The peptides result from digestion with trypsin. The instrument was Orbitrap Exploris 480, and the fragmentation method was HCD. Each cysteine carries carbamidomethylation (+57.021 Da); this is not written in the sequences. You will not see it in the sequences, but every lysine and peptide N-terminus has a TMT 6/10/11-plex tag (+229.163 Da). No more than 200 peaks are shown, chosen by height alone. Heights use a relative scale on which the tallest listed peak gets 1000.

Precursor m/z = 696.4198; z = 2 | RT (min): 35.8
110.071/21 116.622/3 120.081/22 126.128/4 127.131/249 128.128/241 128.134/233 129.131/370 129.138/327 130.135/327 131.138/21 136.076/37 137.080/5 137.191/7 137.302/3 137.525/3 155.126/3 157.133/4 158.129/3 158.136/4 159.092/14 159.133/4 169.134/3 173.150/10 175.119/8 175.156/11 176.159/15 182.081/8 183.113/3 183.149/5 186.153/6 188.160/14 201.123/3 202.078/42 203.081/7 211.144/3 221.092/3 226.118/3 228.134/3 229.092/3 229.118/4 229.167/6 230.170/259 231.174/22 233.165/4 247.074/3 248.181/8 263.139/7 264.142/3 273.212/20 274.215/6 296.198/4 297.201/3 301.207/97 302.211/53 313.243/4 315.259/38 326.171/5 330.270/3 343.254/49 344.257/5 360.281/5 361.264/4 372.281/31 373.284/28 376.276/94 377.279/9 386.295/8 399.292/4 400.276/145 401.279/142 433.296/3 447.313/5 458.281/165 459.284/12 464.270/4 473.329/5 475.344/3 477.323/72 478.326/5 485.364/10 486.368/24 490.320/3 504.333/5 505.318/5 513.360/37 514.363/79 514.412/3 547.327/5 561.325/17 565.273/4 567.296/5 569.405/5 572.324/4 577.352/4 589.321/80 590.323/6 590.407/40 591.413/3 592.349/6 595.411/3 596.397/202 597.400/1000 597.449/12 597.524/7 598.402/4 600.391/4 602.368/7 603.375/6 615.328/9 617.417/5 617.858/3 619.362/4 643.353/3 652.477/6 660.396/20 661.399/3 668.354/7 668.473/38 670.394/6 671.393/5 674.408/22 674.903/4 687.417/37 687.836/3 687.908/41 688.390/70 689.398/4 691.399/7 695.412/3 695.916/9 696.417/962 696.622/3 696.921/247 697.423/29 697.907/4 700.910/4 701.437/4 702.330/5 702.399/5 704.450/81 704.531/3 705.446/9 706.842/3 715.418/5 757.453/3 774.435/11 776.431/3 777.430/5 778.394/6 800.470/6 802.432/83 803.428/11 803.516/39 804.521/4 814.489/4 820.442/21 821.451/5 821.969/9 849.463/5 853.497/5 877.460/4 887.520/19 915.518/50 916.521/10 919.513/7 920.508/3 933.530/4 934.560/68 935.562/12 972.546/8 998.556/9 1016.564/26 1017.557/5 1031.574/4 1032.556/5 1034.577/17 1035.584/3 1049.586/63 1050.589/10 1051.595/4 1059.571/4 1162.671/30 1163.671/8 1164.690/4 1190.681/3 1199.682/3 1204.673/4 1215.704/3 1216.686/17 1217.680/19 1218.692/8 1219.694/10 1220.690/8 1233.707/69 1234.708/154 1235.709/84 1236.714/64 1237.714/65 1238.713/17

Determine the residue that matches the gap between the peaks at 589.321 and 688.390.
gap=99.069; residue=valine (V); residue mass=99.068

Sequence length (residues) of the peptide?
Its length is 8 residues.

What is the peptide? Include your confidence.
LN(deam)MVNLTK - near certain

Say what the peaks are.
376.276  y1
477.323  y2
590.407  y3
704.450  y4
803.516  y5
934.560  y6
1049.586  y7
343.254  b1
458.281  b2
589.321  b3
688.390  b4
802.432  b5
915.518  b6
1016.564  b7
1031.574  y7-H2O
1032.556  y7-NH3
998.556  b7-H2O
315.259  a1
561.325  a3
660.396  a4
774.435  a5
887.520  a6
687.417  prec-H2O++
687.908  prec-NH3++
696.417  prec++
230.170  whole tag
126.128  reporter ion
127.131  reporter ion
128.128  reporter ion
128.134  reporter ion
129.131  reporter ion
129.138  reporter ion
130.135  reporter ion
131.138  reporter ion
231.174  whole tag isotope
344.257  b1 isotope
377.279  y1 isotope
459.284  b2 isotope
478.326  y2 isotope
590.323  b3 isotope
591.413  y3 isotope
661.399  a4 isotope
689.398  b4 isotope
696.921  prec++ isotope
697.423  prec++ 2nd isotope
804.521  y5 isotope
916.521  b6 isotope
935.562  y6 isotope
1050.589  y7 isotope
1051.595  y7 2nd isotope